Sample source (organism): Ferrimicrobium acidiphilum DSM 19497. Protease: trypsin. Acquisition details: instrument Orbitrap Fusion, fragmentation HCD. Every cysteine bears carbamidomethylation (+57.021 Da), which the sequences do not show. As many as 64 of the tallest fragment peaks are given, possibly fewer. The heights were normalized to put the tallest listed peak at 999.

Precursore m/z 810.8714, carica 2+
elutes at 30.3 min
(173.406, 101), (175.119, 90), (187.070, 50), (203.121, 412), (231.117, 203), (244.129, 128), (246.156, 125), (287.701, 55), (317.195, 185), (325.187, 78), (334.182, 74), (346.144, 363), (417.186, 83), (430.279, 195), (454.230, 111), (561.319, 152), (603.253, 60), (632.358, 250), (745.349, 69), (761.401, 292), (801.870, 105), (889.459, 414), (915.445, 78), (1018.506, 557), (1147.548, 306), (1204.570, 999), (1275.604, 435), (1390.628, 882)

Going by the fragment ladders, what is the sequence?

Precursor m/z = 810.8714, charge = 2+, neutral mass = 1619.728 Da.

From a start of water plus a proton (19.018), the y ions read from the C-terminal end:
y1 175.119: +156.101 = R
y2 246.156: +71.037 = A
y3 317.195: +71.039 = A
y4 430.279: +113.084 = L/I
y5 561.319: +131.040 = M
y6 632.358: +71.039 = A
y7 761.401: +129.043 = E
y8 889.459: +128.058 = Q
y9 1018.506: +129.047 = E
y10 1147.548: +129.042 = maybe E
y11 1204.570: +57.022 = G
y12 1275.604: +71.034 = A
y13 1390.628: +115.024 = D
Delta (MH+ - last y): 230.11 = a mass that would fit E + T, or M + V

From the N-terminus, the b series, with one proton (1.007) as its origin:
b2 231.117: +230.110 = a mass that would fit E + T, or M + V
b3 346.144: +115.027 = D
b4 417.186: +71.042 = A
b(n) 603.253: +186.067 = a mass that would fit W, or A + D, or E + G

From these steps alone: [230.110]DAG[129.042]EQEAMLAAR. Mass does not tell L from I, so L stands for either.

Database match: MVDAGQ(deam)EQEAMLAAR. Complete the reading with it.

MV weighs 230.109, for the gap of 230.110.
Q(deam) weighs 129.043, for the gap of 129.042.
Its calculated mass is 1619.728 Da, and the precursor gives 1619.728.

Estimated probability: 99%
Peak assignments:
175.119 y1
187.070 int. DA
203.121 a2
231.117 b2
246.156 y2
317.195 y3
346.144 b3
417.186 b4
430.279 y4
561.319 y5
603.253 b6
632.358 y6
745.349 y14++
761.401 y7
801.870 precursor-H2O++
889.459 y8
1018.506 y9
1147.548 y10
1204.570 y11
1275.604 y12
1390.628 y13